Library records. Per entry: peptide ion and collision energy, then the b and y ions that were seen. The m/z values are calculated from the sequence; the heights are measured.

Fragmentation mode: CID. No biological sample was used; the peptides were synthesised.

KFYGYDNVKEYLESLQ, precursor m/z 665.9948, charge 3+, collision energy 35
BEGIN PEAKS
- 260.160 | 28 = y2+
- 276.171 | 5 = b2+
- 330.163 | 3 = b5++
- 347.193 | 21 = y3+
- 439.234 | 3 = b3+
- 476.235 | 27 = y4+
- 494.232 | 3 = b8++
- 496.255 | 9 = b4+
- 505.264 | 14 = y8++
- 558.280 | 12 = b9++
- 589.319 | 22 = y5+
- 622.801 | 42 = b10++
- 659.319 | 26 = b5+
- 704.333 | 42 = b11++
- 752.383 | 17 = y6+
- 760.875 | 110 = b12++
- 774.346 | 7 = b6+
- 779.375 | 9 = y13++
- 825.396 | 100 = b13++
- 868.912 | 201 = b14++
- 881.425 | 19 = y7+
- 925.454 | 999 = b15++
- 934.441 | 18 = y15++
- 987.457 | 23 = b8+
- 1009.520 | 12 = y8+
- 1115.552 | 1 = b9+
- 1244.595 | 1 = b10+
END PEAKS

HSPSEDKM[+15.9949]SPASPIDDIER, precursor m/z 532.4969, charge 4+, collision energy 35
BEGIN PEAKS
- 175.119 | 27 = y1+
- 205.095 | 3 = b4++
- 209.126 | 4 = y3++
- 225.098 | 14 = b2+
- 261.121 | 5 = b7+++
- 304.162 | 60 = y2+
- 322.151 | 2 = b3+
- 324.153 | 23 = y5++
- 327.130 | 10 = b6++
- 339.143 | 6 = b9+++
- 371.494 | 22 = b10+++
- 395.173 | 20 = b11+++
- 409.183 | 26 = b4+
- 417.246 | 123 = y3+
- 424.184 | 234 = b12+++
- 429.222 | 740 = y7++
- 456.535 | 240 = b13+++
- 464.695 | 23 = b8++
- 472.738 | 210 = y8++
- 492.245 | 6 = y13+++
- 494.229 | 289 = b14+++
- 508.211 | 43 = b9++
- 508.256 | 43 = y9++
- 532.273 | 2 = y4+
- 532.572 | 2 = b15+++
- 538.226 | 25 = b5+
- 556.737 | 10 = b10++
- 556.783 | 10 = y10++
- 570.914 | 40 = b16+++
- 573.602 | 6 = y15+++
- 592.256 | 281 = b11++
- 600.299 | 7 = y11++
- 602.612 | 8 = y16+++
- 608.609 | 25 = b17+++
- 634.963 | 20 = y17+++
- 635.772 | 999 = b12++
- 647.299 | 465 = y5+
- 651.623 | 9 = b18+++
- 653.253 | 18 = b6+
- 663.974 | 5 = y18+++
- 684.298 | 42 = b13++
- 737.864 | 3 = y13++
- 740.840 | 37 = b14++
- 760.384 | 97 = y6+
- 781.348 | 7 = b7+
- 795.377 | 4 = y14++
- 798.354 | 21 = b15++
- 855.867 | 34 = b16++
- 857.436 | 108 = y7+
- 912.409 | 2 = b17++
- 928.383 | 1 = b8+
- 944.468 | 9 = y8+
- 1015.415 | 2 = b9+
- 1015.505 | 2 = y9+
END PEAKS

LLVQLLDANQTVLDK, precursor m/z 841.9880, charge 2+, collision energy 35
BEGIN PEAKS
- 262.140 | 47 = y2+
- 326.244 | 37 = b3+
- 375.224 | 360 = y3+
- 409.224 | 7 = y7++
- 454.302 | 102 = b4+
- 474.292 | 115 = y4+
- 558.798 | 9 = y10++
- 567.386 | 301 = b5+
- 575.340 | 198 = y5+
- 615.340 | 32 = y11++
- 679.370 | 200 = y12++
- 680.471 | 410 = b6+
- 703.398 | 71 = y6+
- 728.904 | 279 = y13++
- 785.446 | 48 = y14++
- 795.497 | 590 = b7+
- 817.441 | 320 = y7+
- 866.535 | 101 = b8+
- 888.479 | 999 = y8+
- 980.578 | 53 = b9+
- 1003.505 | 959 = y9+
- 1108.636 | 137 = b10+
- 1116.589 | 592 = y10+
- 1209.684 | 155 = b11+
- 1229.674 | 253 = y11+
- 1308.752 | 281 = b12+
- 1357.732 | 114 = y12+
- 1421.836 | 139 = b13+
- 1456.801 | 35 = y13+
- 1536.863 | 97 = b14+
END PEAKS

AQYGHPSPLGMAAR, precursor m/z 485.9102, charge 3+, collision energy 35
BEGIN PEAKS
- 159.100 | 8 = y3++
- 175.119 | 22 = y1+
- 200.103 | 100 = b2+
- 246.156 | 13 = y2+
- 253.131 | 7 = y5++
- 279.127 | 2 = b5++
- 317.193 | 24 = y3+
- 358.200 | 88 = y7++
- 363.166 | 24 = b3+
- 371.169 | 52 = b7++
- 419.696 | 23 = b8++
- 448.234 | 26 = y4+
- 450.242 | 109 = y9++
- 476.238 | 202 = b9++
- 504.749 | 20 = b10++
- 505.255 | 102 = y5+
- 518.771 | 28 = y10++
- 547.282 | 101 = y11++
- 557.247 | 39 = b5+
- 570.269 | 20 = b11++
- 605.787 | 25 = b12++
- 618.339 | 18 = y6+
- 628.814 | 999 = y12++
- 641.306 | 14 = b13++
- 654.299 | 11 = b6+
- 692.843 | 8 = y13++
- 715.392 | 42 = y7+
- 741.331 | 24 = b7+
- 802.424 | 9 = y8+
- 838.384 | 2 = b8+
- 899.477 | 17 = y9+
- 951.468 | 5 = b9+
- 1008.490 | 5 = b10+
- 1036.536 | 1 = y10+
END PEAKS

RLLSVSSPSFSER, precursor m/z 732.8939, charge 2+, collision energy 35
BEGIN PEAKS
- 270.192 | 54 = b2+
- 304.162 | 37 = y2+
- 361.677 | 6 = y6++
- 372.224 | 21 = b7++
- 383.277 | 91 = b3+
- 391.194 | 57 = y3+
- 405.193 | 9 = y7++
- 464.267 | 29 = b9++
- 470.309 | 128 = b4+
- 498.243 | 14 = y9++
- 538.262 | 87 = y4+
- 541.759 | 128 = y10++
- 569.377 | 187 = b5+
- 581.317 | 14 = b11++
- 598.301 | 14 = y11++
- 625.294 | 53 = y5+
- 656.409 | 247 = b6+
- 722.347 | 252 = y6+
- 743.441 | 388 = b7+
- 809.379 | 214 = y7+
- 840.494 | 24 = b8+
- 896.411 | 430 = y8+
- 927.526 | 280 = b9+
- 995.479 | 205 = y9+
- 1074.594 | 434 = b10+
- 1082.511 | 335 = y10+
- 1161.626 | 240 = b11+
- 1195.595 | 431 = y11+
- 1290.669 | 999 = b12+
- 1308.679 | 640 = y12+
END PEAKS

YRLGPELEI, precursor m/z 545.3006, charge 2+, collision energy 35
BEGIN PEAKS
- 261.145 | 46 = y2+
- 294.169 | 1 = b5++
- 320.172 | 89 = b2+
- 358.690 | 2 = b6++
- 374.229 | 26 = y3+
- 415.232 | 71 = b7++
- 433.256 | 27 = b3+
- 463.769 | 4 = y8++
- 479.753 | 999 = b8++
- 490.277 | 48 = b4+
- 503.271 | 5 = y4+
- 587.330 | 8 = b5+
- 600.324 | 29 = y5+
- 657.345 | 16 = y6+
- 716.373 | 93 = b6+
- 770.429 | 106 = y7+
- 829.457 | 237 = b7+
- 926.531 | 1 = y8+
- 958.499 | 259 = b8+
END PEAKS

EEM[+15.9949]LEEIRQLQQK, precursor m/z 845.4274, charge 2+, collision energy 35
BEGIN PEAKS
- 259.092 | 30 = b2+
- 275.171 | 104 = y2+
- 403.230 | 361 = y3+
- 406.128 | 128 = b3+
- 457.283 | 75 = y7++
- 516.314 | 210 = y4+
- 519.212 | 78 = b4+
- 586.325 | 291 = y9++
- 644.316 | 272 = b10++
- 644.373 | 272 = y5+
- 648.255 | 108 = b5+
- 708.345 | 172 = b11++
- 716.385 | 698 = y11++
- 772.375 | 180 = b12++
- 777.297 | 215 = b6+
- 780.906 | 274 = y12++
- 800.474 | 999 = y6+
- 890.381 | 67 = b7+
- 913.558 | 414 = y7+
- 1042.600 | 491 = y8+
- 1046.482 | 185 = b8+
- 1171.643 | 126 = y9+
- 1174.541 | 152 = b9+
- 1284.727 | 47 = y10+
- 1287.625 | 494 = b10+
- 1415.683 | 646 = b11+
- 1543.742 | 221 = b12+
END PEAKS

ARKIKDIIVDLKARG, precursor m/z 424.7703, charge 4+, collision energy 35
BEGIN PEAKS
- 157.113 | 7 = b4+++
- 182.124 | 1 = y5+++
- 216.140 | 29 = y4++
- 220.466 | 2 = y6+++
- 228.146 | 18 = b2+
- 232.140 | 8 = y2+
- 235.166 | 11 = b4++
- 238.154 | 3 = b6+++
- 253.489 | 3 = y7+++
- 272.682 | 999 = y5++
- 275.848 | 4 = b7+++
- 291.184 | 6 = y8+++
- 299.213 | 64 = b5++
- 303.178 | 319 = y3+
- 313.543 | 9 = b8+++
- 330.195 | 15 = y6++
- 346.566 | 12 = b9+++
- 356.240 | 41 = b3+
- 356.727 | 41 = b6++
- 367.221 | 16 = y10+++
- 379.730 | 30 = y7++
- 409.919 | 57 = y11+++
- 413.269 | 66 = b7++
- 431.272 | 125 = y4+
- 436.272 | 23 = y8++
- 447.614 | 8 = y12+++
- 465.301 | 7 = b12+++
- 469.325 | 71 = b4+
- 469.811 | 71 = b8++
- 490.312 | 15 = y13+++
- 492.814 | 44 = y9++
- 519.345 | 49 = b9++
- 541.014 | 35 = b14+++
- 544.357 | 36 = y5+
- 550.327 | 117 = y10++
- 576.859 | 842 = b10++
- 597.419 | 20 = b5+
- 614.375 | 12 = y11++
- 633.401 | 38 = b11++
- 659.383 | 23 = y6+
- 697.448 | 4 = b12++
- 712.446 | 12 = b6+
- 758.452 | 10 = y7+
- 825.531 | 5 = b7+
- 871.536 | 1 = y8+
- 938.615 | 2 = b8+
- 1037.683 | 1 = b9+
- 1152.710 | 1 = b10+
END PEAKS